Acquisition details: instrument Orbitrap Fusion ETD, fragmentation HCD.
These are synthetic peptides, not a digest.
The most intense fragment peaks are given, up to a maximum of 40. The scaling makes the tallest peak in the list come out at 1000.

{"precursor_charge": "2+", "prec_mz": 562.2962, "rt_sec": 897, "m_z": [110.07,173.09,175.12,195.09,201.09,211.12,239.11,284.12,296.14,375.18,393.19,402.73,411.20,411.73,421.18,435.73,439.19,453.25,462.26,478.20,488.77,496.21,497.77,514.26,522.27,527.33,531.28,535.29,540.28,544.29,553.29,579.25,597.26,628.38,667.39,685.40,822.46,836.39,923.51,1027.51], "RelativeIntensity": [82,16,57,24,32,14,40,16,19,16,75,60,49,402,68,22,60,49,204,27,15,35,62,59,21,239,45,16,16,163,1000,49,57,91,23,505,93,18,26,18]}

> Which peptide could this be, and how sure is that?
1) EATHGTPAALR, confident, 99%

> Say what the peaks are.
175.12 [y1], 527.33 [y5], 628.38 [y6], 685.40 [y7], 822.46 [y8], 411.73 [y8^2], 923.51 [y9], 462.26 [y9^2], 497.77 [y10^2], 201.09 [b2], 439.19 [b4], 496.21 [b5], 597.26 [b6], 836.39 [b9], 667.39 [y7-H2O], 402.73 [y8-H2O^2], 453.25 [y9-H2O^2], 488.77 [y10-H2O^2], 284.12 [b3-H2O], 421.18 [b4-H2O], 478.20 [b5-H2O], 579.25 [b6-H2O], 173.09 [a2], 411.20 [a4], 553.29 [p-H2O^2], 195.09 [int. HG], 211.12 [int. TH-CO], 239.11 [int. TH], 296.14 [int. THG], 393.19 [int. HGTP], 110.07 [imm(H)]

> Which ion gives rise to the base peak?
What appears at m/z 553.29 is p-H2O^2, namely the whole peptide after loss of water.

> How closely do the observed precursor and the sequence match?
The calculated m/z equals 562.2964; accordingly, the error equals -0.3 ppm.

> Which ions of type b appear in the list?
b2, b4, b5, b6 and b9.